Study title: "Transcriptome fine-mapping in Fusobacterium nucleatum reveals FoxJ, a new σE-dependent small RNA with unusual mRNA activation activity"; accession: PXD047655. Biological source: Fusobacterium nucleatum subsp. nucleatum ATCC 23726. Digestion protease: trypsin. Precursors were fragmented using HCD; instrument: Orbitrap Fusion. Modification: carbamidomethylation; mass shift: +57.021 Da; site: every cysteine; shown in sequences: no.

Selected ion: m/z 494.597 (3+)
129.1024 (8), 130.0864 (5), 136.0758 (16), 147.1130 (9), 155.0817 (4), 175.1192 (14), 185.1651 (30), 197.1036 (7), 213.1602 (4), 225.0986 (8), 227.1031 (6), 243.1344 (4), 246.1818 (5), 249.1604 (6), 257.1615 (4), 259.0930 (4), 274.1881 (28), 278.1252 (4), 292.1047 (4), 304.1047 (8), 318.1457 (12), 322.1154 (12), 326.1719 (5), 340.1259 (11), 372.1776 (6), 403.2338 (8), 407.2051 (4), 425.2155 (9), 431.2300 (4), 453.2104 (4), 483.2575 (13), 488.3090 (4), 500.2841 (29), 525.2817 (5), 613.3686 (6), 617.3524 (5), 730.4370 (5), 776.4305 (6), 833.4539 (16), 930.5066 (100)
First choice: VIN(+0.98)SHPGYIPEVR (fairly confident, 90%)
Modifications: deamidation on N3
Elemental formula: C67H104N18O20
Monoisotopic mass: 1480.7674 Da
Protein match: phosphoribosylglycinamide formyltransferase 1 (purN, D5RFG8)
Species: Fusobacterium nucleatum
Precursor neutral mass: 1480.769 Da
Fragment assignments:
930.51: y8
185.17: a2
500.28: y4
274.19: y2
833.45: y7
136.08: immonium Y
175.12: y1
483.26: y4-NH3
322.12: int. N(+0.98)SH-H2O
318.15: int. PGY
340.13: int. N(+0.98)SH
225.10: int. SH
403.23: y3
197.10: int. SH-CO
776.43: y6
227.10: int. PE
613.37: y5
525.28: y9-H2O^2
326.17: int. PEV
155.08: int. PG
257.16: y2-NH3
213.16: b2
453.21: int. IN(+0.98)SH
431.23: int. PGYI